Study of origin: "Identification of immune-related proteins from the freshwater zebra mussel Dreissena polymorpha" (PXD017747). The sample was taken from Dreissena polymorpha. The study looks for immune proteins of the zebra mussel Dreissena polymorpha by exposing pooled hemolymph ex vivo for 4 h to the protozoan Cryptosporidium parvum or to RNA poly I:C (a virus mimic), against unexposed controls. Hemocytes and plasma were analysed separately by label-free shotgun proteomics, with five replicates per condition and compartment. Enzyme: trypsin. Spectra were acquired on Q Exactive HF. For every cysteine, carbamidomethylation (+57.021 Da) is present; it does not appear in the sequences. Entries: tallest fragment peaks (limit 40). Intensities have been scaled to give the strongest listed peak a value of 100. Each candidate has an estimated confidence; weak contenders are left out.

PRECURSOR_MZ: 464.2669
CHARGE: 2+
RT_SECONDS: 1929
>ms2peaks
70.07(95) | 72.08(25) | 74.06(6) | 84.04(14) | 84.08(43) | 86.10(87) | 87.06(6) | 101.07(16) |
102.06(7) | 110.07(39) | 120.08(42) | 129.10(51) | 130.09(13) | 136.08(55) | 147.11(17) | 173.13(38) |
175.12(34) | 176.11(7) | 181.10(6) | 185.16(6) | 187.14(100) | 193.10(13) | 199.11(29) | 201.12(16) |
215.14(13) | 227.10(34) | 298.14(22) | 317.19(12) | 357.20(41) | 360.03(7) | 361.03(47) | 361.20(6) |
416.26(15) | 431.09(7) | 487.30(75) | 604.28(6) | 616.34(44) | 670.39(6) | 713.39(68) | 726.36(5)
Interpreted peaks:
175.12,y1
317.19,y3
416.26,y4
487.30,y5
616.34,y6
713.39,y7
357.20,y7(2+)
215.14,b2
74.06,a1
187.14,a2
199.11,internal PE-CO
227.10,internal PE
298.14,internal PEA
70.07,Imm-P
72.08,Imm-V
84.04,Imm-E-H2O
86.10,Imm-L/I
102.06,Imm-E
Best hit: TIPEAVAAR
Est. probability: 0.99
Modified residues: none
Mass error: +0.8 ppm
Intensity explained: 62%
Order not fixed by the main ion series: T1-I2